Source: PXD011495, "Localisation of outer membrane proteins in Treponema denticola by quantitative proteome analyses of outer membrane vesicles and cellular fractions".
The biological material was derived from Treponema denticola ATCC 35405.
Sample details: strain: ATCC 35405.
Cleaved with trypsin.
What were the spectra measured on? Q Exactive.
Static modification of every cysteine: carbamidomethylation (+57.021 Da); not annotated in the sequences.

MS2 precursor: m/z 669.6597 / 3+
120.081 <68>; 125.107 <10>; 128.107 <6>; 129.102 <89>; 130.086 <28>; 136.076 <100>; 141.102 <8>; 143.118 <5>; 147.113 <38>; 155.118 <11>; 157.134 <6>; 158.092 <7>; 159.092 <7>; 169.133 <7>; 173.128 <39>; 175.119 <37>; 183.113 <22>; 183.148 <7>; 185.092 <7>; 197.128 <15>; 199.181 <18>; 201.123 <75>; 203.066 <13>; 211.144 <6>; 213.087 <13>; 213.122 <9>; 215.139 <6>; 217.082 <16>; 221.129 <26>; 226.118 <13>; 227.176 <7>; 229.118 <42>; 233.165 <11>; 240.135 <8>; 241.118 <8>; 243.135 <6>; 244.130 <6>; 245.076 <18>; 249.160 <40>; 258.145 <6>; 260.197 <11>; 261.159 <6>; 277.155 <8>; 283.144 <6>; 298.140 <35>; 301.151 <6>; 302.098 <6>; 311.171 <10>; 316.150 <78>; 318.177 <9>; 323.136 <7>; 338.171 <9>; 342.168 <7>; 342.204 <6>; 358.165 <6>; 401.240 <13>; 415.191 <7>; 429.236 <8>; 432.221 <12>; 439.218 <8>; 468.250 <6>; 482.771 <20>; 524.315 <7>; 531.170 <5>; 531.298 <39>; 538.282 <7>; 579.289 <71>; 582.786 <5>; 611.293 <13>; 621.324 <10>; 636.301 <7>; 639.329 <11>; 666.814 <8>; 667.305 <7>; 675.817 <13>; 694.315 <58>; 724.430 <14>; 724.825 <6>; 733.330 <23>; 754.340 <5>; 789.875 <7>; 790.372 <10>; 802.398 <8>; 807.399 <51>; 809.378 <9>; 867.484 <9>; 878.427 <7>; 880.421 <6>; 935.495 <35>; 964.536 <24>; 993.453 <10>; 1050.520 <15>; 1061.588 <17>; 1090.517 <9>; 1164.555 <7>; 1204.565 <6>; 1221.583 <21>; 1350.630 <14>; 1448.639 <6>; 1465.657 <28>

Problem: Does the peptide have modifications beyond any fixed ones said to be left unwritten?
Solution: Yes. On the peptide: methylation on E16.

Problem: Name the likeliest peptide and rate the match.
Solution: LSDLIDEGNDKLDFNE(me)R
Match confidence: highly likely
Not ruled out: nothing close

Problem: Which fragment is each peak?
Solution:
  316.15 b3
  201.12 b2
  579.29 y4
  120.08 Imm-F
  694.32 y5
  807.40 y6
  229.12 internal DL
  173.13 a2
  175.12 y1
  298.14 b3-H2O
  935.50 y7
  1465.66 y12
  733.33 y12^2
  183.11 b2-H2O
  1221.58 y10
  245.08 internal DE
  199.18 internal LI-CO
  217.08 internal DE-CO
  1050.52 y8
  1350.63 y11
  675.82 y11^2
  611.29 y10^2
  401.24 a4
  203.07 internal SD
  432.22 y3
  639.33 b6-H2O
  790.37 y6-NH3
  318.18 y2
  429.24 b4
  666.81 y11-H2O^2
  789.88 y13^2
  1164.56 y9
  158.09 y1-NH3
  667.31 y11-NH3^2
  227.18 internal LI
  415.19 y3-NH3
  468.25 y7^2
  302.10 internal DEG
  724.83 y12-NH3^2
  1448.64 y12-NH3
  342.20 internal DLI
  244.13 internal DK
  301.15 y2-NH3
  1204.57 y10-NH3
  582.79 y9^2

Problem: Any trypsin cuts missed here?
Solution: 1 missed, following K11.